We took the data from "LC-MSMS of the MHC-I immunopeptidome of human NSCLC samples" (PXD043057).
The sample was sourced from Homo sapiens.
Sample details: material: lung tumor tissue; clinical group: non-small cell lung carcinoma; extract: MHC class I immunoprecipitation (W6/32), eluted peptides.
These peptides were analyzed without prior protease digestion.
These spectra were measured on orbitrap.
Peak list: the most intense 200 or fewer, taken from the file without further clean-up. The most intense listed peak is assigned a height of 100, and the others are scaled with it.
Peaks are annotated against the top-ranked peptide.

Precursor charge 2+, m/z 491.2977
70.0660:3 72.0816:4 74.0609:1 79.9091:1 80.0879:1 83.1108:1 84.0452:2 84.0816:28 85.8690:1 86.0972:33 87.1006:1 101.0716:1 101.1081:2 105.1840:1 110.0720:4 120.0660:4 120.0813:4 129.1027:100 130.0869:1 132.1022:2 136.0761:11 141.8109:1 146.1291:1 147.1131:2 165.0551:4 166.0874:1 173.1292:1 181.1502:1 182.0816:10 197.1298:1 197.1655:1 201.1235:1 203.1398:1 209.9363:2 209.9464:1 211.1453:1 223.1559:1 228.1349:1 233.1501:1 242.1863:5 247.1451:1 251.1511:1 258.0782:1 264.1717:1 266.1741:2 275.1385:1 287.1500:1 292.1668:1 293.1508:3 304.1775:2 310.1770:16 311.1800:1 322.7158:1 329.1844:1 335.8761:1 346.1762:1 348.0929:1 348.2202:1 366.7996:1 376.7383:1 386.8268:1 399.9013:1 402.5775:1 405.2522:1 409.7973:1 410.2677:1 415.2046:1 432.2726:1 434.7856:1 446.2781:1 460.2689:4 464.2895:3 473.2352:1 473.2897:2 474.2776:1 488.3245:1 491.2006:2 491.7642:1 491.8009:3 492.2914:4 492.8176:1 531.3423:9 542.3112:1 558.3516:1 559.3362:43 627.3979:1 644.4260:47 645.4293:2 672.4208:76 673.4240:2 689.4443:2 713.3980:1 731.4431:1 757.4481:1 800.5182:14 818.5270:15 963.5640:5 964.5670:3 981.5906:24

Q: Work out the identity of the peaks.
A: 182.08 is y1 | 310.18 is y2 | 304.18 is b2 | 460.27 is b4 | 559.34 is b5 | 672.42 is b6 | 800.52 is b7 | 292.17 is y2-H2O | 293.15 is y2-NH3 | 405.25 is y3-H2O | 287.15 is b2-NH3 | 542.31 is b5-NH3 | 432.27 is a4 | 531.34 is a5 | 644.43 is a6 | 981.59 is precursor | 242.19 is IK internal | 72.08 is V immonium | 84.08 is K-NH3 immonium | 86.10 is L/I immonium | 101.11 is K immonium | 120.08 is F immonium | 136.08 is Y immonium | 87.10 is L/I immonium 13C | 311.18 is y2 13C | 645.43 is a6 13C | 673.42 is b6 13C

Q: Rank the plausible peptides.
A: FRGVVIKY (0.99)

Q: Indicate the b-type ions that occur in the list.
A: b2, b4, b5, b6 and b7.

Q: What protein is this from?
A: Smad nuclear-interacting protein 1 (SNIP1, Q8TAD8), residues 239 to 246.

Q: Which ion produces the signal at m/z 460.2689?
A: Peak at m/z 460.2689, assigned b4: the first 4 residues (FRGV), charge 1+.